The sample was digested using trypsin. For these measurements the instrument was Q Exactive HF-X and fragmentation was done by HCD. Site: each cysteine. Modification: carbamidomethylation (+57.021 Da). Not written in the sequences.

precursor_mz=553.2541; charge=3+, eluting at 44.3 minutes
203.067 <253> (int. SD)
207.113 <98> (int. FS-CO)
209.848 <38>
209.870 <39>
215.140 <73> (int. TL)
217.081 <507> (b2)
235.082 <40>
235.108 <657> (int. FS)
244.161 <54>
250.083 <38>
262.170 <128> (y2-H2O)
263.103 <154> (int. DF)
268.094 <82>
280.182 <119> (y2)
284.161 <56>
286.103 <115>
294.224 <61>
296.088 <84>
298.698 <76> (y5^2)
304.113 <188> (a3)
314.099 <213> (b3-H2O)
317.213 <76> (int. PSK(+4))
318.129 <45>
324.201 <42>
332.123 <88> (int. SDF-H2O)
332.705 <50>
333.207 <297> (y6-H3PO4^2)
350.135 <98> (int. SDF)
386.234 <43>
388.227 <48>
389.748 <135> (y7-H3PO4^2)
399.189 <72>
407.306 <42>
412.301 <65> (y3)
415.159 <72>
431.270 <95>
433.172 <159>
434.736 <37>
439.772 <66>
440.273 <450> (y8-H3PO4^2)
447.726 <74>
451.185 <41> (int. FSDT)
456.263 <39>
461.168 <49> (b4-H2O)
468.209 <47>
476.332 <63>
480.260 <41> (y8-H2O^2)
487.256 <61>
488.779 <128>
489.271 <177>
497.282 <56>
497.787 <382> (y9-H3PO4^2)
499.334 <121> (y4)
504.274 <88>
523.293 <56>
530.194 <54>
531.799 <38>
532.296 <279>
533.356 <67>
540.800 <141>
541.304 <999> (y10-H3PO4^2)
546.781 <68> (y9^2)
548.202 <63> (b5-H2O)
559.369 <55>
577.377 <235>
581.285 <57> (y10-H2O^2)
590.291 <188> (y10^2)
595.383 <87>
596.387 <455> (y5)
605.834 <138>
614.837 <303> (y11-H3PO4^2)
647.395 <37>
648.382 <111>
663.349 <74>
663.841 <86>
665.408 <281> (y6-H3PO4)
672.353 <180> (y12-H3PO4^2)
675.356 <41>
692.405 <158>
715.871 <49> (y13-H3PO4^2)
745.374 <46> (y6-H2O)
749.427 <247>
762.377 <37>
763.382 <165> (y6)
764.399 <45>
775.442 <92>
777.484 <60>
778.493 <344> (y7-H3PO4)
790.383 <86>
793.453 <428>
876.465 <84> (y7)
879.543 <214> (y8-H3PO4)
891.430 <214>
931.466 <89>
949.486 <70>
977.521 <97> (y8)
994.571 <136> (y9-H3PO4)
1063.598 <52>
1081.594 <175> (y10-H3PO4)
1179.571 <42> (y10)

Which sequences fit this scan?
ESDFSDTLS(ph)PSK(+4)EK(+4), confident

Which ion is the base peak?
m/z 541.304 represents y10-H3PO4^2, namely the last 10 residues (SDTLSPSKEK), charge 2+ after loss of phosphoric acid.

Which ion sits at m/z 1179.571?
m/z 1179.571 is assigned as y10, that is, the last 10 residues (SDTLSPSKEK), charge 1+.

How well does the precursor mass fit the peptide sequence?
Calculated m/z: 553.2530; error: +2.0 ppm.